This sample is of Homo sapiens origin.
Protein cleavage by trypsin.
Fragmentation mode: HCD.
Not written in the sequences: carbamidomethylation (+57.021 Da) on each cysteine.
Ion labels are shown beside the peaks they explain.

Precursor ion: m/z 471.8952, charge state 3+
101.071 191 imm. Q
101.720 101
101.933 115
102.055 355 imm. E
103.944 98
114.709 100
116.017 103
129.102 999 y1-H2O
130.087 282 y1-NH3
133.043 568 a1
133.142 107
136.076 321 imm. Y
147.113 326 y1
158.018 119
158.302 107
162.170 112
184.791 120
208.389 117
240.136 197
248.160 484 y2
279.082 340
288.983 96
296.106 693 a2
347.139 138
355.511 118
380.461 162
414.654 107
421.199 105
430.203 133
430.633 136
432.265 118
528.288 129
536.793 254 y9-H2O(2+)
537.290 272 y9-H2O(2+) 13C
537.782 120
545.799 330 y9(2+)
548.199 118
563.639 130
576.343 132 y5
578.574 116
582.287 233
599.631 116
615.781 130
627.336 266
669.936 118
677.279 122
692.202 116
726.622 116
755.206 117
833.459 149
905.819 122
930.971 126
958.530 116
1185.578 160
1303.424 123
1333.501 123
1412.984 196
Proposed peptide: CYEKEQQTVTK
Conf.: probable
Chemical formula: C59H96N16O22S | Calculated mass: 1412.6606 Da | Precursor mass error: +2.3 ppm | Intensity explained: 47% | Protein's organism: Homo sapiens | Order not fixed by the main ion series: C1-Y2, E3-Q6, Q7-V9